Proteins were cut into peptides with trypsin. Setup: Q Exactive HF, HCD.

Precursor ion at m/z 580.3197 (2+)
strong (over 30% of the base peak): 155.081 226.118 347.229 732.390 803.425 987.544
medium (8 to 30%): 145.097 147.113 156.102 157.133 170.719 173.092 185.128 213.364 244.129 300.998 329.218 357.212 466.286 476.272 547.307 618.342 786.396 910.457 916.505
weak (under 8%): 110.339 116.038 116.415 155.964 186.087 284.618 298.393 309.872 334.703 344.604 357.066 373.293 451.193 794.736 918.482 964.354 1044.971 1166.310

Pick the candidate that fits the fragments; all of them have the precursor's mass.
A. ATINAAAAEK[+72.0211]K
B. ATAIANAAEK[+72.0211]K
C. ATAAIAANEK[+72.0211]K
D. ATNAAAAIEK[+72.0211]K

B, namely ATAIANAAEK[+72.0211]K. Compare the matched b and y ions: 7 for A, 12 for B, 8 for C and 5 for D.

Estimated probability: 85%
Identified fragments:
* 147.113 = y1
* 347.229 = y2
* 476.272 = y3
* 547.307 = y4
* 618.342 = y5
* 732.390 = y6
* 803.425 = y7
* 916.505 = y8
* 987.544 = y9
* 173.092 = b2
* 244.129 = b3
* 357.212 = b4
* 329.218 = y2-H2O
* 786.396 = y7-NH3
* 155.081 = b2-H2O
* 226.118 = b3-H2O
* 145.097 = a2
* 157.133 = internal AI-CO
* 185.128 = internal AI
* 186.087 = internal AN